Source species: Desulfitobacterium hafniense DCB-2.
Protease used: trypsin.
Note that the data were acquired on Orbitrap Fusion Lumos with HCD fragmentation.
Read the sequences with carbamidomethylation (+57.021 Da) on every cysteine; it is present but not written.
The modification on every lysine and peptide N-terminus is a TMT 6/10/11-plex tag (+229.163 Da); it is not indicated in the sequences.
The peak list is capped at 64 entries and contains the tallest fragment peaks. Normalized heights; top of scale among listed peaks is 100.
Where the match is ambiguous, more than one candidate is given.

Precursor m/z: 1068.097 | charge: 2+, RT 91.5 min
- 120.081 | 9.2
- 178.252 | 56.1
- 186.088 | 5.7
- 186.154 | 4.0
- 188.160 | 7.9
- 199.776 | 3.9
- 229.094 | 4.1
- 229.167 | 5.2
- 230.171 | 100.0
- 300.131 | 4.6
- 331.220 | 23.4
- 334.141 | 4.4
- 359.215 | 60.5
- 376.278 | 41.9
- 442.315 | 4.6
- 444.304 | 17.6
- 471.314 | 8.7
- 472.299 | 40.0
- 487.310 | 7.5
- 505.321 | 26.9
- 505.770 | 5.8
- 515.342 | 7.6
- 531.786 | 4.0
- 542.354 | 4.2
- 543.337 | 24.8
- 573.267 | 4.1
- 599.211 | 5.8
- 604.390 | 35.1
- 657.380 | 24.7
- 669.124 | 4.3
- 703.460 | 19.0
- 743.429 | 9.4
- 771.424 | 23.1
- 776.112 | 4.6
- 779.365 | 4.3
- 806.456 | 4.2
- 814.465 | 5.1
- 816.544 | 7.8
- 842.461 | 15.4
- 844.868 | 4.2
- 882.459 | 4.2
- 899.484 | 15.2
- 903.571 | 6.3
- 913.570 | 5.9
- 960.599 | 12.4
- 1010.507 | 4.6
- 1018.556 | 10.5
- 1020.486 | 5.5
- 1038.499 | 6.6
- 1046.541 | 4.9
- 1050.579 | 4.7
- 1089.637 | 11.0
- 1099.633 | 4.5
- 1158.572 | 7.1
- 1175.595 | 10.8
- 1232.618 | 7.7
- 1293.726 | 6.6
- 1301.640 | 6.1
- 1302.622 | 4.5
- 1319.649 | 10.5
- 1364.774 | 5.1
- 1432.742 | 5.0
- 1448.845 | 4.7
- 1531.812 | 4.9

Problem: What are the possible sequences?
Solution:
#1 Q(deam)IANNAGFEGSIVVEK (secure)

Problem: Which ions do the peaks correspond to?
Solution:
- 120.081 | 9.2 [immonium F]
- 178.252 | 56.1 [?]
- 186.088 | 5.7 [internal AN]
- 186.154 | 4.0 [?]
- 188.160 | 7.9 [?]
- 199.776 | 3.9 [?]
- 229.094 | 4.1 [internal NN]
- 229.167 | 5.2 [?]
- 230.171 | 100.0 [tag ion]
- 300.131 | 4.6 [internal ANN]
- 331.220 | 23.4 [a1]
- 334.141 | 4.4 [internal GFE]
- 359.215 | 60.5 [b1]
- 376.278 | 41.9 [y1]
- 442.315 | 4.6 [?]
- 444.304 | 17.6 [a2]
- 471.314 | 8.7 [?]
- 472.299 | 40.0 [b2]
- 487.310 | 7.5 [y2-H2O]
- 505.321 | 26.9 [y2]
- 505.770 | 5.8 [?]
- 515.342 | 7.6 [a3]
- 531.786 | 4.0 [?]
- 542.354 | 4.2 [?]
- 543.337 | 24.8 [b3]
- 573.267 | 4.1 [?]
- 599.211 | 5.8 [?]
- 604.390 | 35.1 [y3]
- 657.380 | 24.7 [b4]
- 669.124 | 4.3 [?]
- 703.460 | 19.0 [y4]
- 743.429 | 9.4 [a5]
- 771.424 | 23.1 [b5]
- 776.112 | 4.6 [?]
- 779.365 | 4.3 [?]
- 806.456 | 4.2 [?]
- 814.465 | 5.1 [a6]
- 816.544 | 7.8 [y5]
- 842.461 | 15.4 [b6]
- 844.868 | 4.2 [?]
- 882.459 | 4.2 [b7-NH3]
- 899.484 | 15.2 [b7]
- 903.571 | 6.3 [y6]
- 913.570 | 5.9 [?]
- 960.599 | 12.4 [y7]
- 1010.507 | 4.6 [?]
- 1018.556 | 10.5 [?]
- 1020.486 | 5.5 [?]
- 1038.499 | 6.6 [?]
- 1046.541 | 4.9 [?]
- 1050.579 | 4.7 [?]
- 1089.637 | 11.0 [y8]
- 1099.633 | 4.5 [?]
- 1158.572 | 7.1 [b9-NH3]
- 1175.595 | 10.8 [b9]
- 1232.618 | 7.7 [b10]
- 1293.726 | 6.6 [y10]
- 1301.640 | 6.1 [b11-H2O]
- 1302.622 | 4.5 [b11-NH3]
- 1319.649 | 10.5 [b11]
- 1364.774 | 5.1 [y11]
- 1432.742 | 5.0 [b12]
- 1448.845 | 4.7 [?]
- 1531.812 | 4.9 [b13]

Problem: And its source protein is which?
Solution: Chaperonin GroEL (groEL, B8FNT7), residues 450 to 465.

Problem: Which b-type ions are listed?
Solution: b1, b2, b3, b4, b5, b6, b7, b9, b10, b11, b12 and b13.

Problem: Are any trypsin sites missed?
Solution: No.

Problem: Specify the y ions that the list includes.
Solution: y1, y2, y3, y4, y5, y6, y7, y8, y10 and y11.